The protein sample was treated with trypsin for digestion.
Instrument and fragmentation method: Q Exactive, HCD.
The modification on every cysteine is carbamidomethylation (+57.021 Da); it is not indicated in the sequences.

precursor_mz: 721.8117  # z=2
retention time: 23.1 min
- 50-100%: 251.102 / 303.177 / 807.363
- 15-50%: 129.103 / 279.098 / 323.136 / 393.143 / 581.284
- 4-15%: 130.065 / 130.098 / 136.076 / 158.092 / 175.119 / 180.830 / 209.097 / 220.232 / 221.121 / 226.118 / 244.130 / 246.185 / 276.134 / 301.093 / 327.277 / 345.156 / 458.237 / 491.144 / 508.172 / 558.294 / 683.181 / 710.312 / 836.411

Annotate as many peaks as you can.
175.119 -> y1 +R; 303.177 -> y2 +Q; 710.312 -> y5 +YED; 807.363 -> y6 +P; 279.098 -> b2 +DY; 393.143 -> b3 +N; 508.172 -> b4 +D; 158.092 -> y1-NH3; 491.144 -> b4-NH3; 251.102 -> a2; 244.130 -> DK internal; 136.076 -> imm. Y

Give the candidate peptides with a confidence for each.
DYNDKPYEDQR
Posterior probability: 0.99

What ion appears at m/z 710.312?
At m/z 710.312: y5, corresponding to the last 5 residues (YEDQR), charge 1+.

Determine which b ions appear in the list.
b2, b3 and b4.